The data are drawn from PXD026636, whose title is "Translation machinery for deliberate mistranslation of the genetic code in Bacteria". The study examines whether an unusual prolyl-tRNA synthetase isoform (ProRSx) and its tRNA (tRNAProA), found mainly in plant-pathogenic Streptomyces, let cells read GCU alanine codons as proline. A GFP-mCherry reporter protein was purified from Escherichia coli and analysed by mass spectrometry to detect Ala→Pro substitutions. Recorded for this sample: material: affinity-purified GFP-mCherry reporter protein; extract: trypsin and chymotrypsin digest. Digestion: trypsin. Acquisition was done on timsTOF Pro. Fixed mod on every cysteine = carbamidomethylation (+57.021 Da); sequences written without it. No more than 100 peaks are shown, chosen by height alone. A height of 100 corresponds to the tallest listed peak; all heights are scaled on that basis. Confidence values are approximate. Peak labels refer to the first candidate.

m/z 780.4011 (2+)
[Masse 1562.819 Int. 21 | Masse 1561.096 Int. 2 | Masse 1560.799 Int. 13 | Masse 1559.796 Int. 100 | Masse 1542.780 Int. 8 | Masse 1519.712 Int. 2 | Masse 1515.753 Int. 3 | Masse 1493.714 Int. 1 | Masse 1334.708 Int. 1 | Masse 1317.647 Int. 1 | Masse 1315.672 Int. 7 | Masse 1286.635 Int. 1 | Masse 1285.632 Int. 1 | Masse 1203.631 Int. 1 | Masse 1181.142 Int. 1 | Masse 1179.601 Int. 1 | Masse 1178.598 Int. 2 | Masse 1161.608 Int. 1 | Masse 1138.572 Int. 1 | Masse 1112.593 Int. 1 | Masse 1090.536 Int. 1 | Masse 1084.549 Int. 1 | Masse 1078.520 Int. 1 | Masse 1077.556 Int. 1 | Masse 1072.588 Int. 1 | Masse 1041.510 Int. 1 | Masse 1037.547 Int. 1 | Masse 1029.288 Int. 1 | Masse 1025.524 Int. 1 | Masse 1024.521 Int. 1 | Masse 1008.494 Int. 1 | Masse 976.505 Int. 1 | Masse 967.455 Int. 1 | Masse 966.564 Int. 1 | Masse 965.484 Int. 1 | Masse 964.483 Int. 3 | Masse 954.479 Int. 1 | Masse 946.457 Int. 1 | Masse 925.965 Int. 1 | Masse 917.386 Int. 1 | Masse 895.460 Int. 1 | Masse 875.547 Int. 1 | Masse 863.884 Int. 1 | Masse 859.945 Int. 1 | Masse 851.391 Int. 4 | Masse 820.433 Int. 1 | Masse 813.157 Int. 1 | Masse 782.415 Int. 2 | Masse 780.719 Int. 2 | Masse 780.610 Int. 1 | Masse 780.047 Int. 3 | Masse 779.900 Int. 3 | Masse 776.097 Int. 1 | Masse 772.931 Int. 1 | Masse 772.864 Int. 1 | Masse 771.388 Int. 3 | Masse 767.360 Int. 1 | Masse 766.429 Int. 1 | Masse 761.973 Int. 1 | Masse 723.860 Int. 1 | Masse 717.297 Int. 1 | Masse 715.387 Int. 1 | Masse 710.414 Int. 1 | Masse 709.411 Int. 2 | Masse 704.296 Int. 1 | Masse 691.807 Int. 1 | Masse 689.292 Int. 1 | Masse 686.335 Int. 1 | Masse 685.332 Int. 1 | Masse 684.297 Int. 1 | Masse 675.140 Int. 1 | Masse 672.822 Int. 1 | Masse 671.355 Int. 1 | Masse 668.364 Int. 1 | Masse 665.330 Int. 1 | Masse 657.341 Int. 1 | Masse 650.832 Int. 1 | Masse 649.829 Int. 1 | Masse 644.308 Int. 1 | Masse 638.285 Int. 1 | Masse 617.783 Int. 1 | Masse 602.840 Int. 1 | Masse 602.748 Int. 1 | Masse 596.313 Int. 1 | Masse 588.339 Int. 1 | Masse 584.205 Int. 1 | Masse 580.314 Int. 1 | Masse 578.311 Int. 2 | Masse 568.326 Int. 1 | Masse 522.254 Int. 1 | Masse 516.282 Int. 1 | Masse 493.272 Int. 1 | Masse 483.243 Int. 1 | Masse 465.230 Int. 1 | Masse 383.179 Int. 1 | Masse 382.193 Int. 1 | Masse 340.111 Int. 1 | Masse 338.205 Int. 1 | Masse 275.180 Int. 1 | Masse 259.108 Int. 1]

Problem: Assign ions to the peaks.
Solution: 665.330: y5 | 851.391: y7 +GE | 964.483: y8 +L | 1077.556: y9 +L | 1178.598: y10 +T | 1315.672: y11 +H | 382.193: b3 +MIH | 483.243: b4 +T | 596.313: b5 +L | 709.411: b6 +L | 766.429: b7 +G | 895.460: b8 +E | 1024.521: b9 +E | 1138.572: b10 +N | 1285.632: b11 +F | 946.457: y8-H2O | 649.829: y11-NH3 2+ | 465.230: b4-H2O | 578.311: b5-H2O | 568.326: a5 | 771.388: precursor-H2O 2+ | 1559.796: precursor | 710.414: b6 M+1 | 965.484: y8 M+1 | 1025.524: b9 M+1 | 1179.601: y10 M+1 | 1286.635: b11 M+1 | 1560.799: precursor M+1

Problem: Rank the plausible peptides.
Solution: {"MIHTLLGEENFQK": "confident"}

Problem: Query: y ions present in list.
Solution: y5, y7, y8, y9, y10 and y11.

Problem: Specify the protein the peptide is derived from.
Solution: Aminopeptidase N (pepN, P04825), residues 390 to 402.

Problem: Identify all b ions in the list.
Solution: b3, b4, b5, b6, b7, b8, b9, b10 and b11.